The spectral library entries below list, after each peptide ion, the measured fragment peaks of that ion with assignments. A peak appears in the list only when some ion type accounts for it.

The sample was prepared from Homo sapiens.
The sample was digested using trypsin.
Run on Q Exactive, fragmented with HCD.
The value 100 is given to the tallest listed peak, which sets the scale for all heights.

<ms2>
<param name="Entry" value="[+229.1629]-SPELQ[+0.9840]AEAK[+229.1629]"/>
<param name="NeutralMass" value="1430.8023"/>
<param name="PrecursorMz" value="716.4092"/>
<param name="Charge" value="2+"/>
<mz_array>199.108 227.102 230.170 289.207 317.202 376.275 447.312 515.303 543.296 558.311 576.355 647.392 656.382 707.893 776.434 785.423 889.518 985.504 1115.611</mz_array>
<intensity_array>3 7 100 20 39 27 29 5 14 4 6 21 6 5 15 11 18 14 39</intensity_array>
<annotation>"int(PE-CO)" "int(PE)" "cleaved tag" "a1" "b1" "y1" "y2" "a3" "b3" "y8^2+" "y3" "y4" "b4" "p-NH3^2+" "y5" "b5" "y6" "b7" "y8"</annotation>
</ms2>
Confidence in the match: secure